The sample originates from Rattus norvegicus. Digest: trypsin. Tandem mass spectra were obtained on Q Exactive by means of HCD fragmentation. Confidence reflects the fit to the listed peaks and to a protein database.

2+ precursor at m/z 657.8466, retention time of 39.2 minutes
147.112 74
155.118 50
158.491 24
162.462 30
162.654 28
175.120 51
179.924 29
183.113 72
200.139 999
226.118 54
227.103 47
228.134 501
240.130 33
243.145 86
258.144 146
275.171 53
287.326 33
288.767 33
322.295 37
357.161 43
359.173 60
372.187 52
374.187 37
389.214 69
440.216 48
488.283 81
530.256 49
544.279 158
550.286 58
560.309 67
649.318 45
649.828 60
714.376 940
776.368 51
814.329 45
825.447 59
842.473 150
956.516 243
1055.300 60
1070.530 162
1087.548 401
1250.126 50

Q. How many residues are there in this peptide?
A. 11 amino acid residues.

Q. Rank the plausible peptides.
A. NIMNKPEVNQK [high]

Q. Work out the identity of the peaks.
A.
147.112,y(1)
275.171,y(2)
389.214,y(3)
488.283,y(4)
714.376,y(6)
842.473,y(7)
956.516,y(8)
1087.548,y(9)
544.279,y(9)^2
228.134,b(2)
359.173,b(3)
258.144,y(2)-NH3
372.187,y(3)-NH3
825.447,y(7)-NH3
1070.530,y(9)-NH3
200.139,a(2)
227.103,int PE
243.145,int NK
374.187,int MNK
440.216,int PEVN

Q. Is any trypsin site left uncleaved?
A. No site was missed.

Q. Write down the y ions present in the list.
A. y1, y2, y3, y4, y6, y7, y8 and y9.

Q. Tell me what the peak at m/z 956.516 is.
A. m/z 956.516 is y(8): the last 8 residues (NKPEVNQK), charge 1+.

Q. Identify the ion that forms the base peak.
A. m/z 200.139 is a(2): the first 2 residues (NI), charge 1+, minus CO.